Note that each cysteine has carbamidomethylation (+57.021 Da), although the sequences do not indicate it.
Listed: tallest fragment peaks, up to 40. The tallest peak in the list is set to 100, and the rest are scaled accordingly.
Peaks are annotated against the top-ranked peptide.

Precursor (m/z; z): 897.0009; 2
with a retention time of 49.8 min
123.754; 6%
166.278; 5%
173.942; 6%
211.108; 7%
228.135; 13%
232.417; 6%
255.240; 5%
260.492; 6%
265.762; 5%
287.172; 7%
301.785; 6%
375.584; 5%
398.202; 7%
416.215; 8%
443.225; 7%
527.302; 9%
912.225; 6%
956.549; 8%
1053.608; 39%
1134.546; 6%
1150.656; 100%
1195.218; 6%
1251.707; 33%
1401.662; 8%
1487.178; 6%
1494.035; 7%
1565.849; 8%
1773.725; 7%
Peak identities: y9+ (956.549); y10+ +P (1053.608); y10++ (527.302); y11+ +P (1150.656); y12+ +T (1251.707); y16+ (1565.849); b2+ +VQ (228.135); b5+ +GTG (443.225); b2-NH3+ (211.108)
Top candidate: VQGTGVTPPPTPLGTRSK
Assignment confidence: fairly high, 90%
Mods: none | Molecular formula: C78H133N23O25 | Calculated monoisotopic mass: 1791.9843 Da | Intensity explained: 65% | Backbone bonds with an ion: 6 of 17 | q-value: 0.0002 | From protein: Pyridoxal-dependent decarboxylase domain-containing protein 1 (Pdxdc1, Q99K01) | Precursor neutral mass: 1791.987 Da | Order not fixed by the main ion series: V1-Q2, G3-G5, P10-K18

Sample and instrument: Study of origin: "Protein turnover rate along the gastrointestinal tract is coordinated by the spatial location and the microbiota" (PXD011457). Sample species: Mus musculus. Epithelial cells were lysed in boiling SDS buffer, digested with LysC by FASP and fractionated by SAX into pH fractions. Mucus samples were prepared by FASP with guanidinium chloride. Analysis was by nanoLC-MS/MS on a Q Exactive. Conditions of this sample: fraction: SAX fraction pH 11. Fragmentation used: HCD.